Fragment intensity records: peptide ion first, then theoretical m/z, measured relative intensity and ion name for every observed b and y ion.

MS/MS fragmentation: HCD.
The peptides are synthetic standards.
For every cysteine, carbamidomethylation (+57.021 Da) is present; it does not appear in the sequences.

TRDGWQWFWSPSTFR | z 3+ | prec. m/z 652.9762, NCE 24
  880.431	999 y7
  694.352	942 y6
  607.320	788 y5
  744.342	431 b6
  930.422	395 b7
  1077.490	374 b8
  1027.500	343 y8
  304.164	329 y5^2
  675.804	169 b10^2
  465.714	133 b7^2
  632.288	111 b9^2
  616.284	106 b5
  510.267	101 y4
  1213.579	101 y9
  539.249	97 b8^2
  440.719	85 y7^2
  1263.569	79 b9
  372.675	67 b6^2
  347.680	56 y6^2
  175.119	47 y1
  514.253	34 y8^2

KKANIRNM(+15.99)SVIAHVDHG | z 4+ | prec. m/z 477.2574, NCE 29
  129.102	999 b2^2
  593.309	502 y16^3
  550.611	336 y15^3
  579.824	246 b10^2
  427.194	244 y4
  635.290	238 y6
  282.630	235 y5^2
  564.253	228 y5
  213.098	160 y2
  671.885	140 b12^2
  328.125	129 y3
  748.374	108 y7
  636.366	106 b11^2
  530.290	96 b9^2
  318.148	90 y6^2
  399.189	90 y11^3
  448.259	89 b12^3
  451.223	49 y12^3

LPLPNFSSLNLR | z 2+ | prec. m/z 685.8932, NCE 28
  211.144	999 b2
  524.283	993 y9^2
  1047.558	630 y9
  324.228	406 b3
  580.825	225 y10^2
  629.351	220 y11^2
  1160.642	109 y10
  689.394	97 y6
  836.462	59 y7
  950.505	56 y8
  175.119	42 y1
  602.362	41 y5
  402.246	26 y3
  421.281	24 b4
  1257.695	16 y11
  288.203	14 y2
  535.324	12 b5
  682.392	12 b6
  515.330	11 y4
  475.756	4 y8^2
  1083.583	4 b10
  856.456	3 b8
  1196.667	3 b11
  769.424	3 b7
  969.540	3 b9
  418.735	2 y7^2

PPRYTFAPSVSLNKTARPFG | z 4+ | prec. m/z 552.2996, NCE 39
  648.346	999 y6
  890.484	467 y8
  833.430	457 b7
  776.441	449 y7
  547.299	431 y5
  320.160	320 y3
  615.325	312 b5
  1090.600	278 y10
  417.219	222 b7^2
  687.380	216 y13^2
  638.854	208 y12^2
  476.262	170 y4
  509.261	169 b9^2
  308.166	142 b5^2
  381.700	138 b6^2
  445.746	134 y8^2
  195.113	125 b2
  602.311	123 b11^2
  223.108	121 y2
  1003.568	115 y9
  545.804	109 y10^2
  388.724	102 y7^2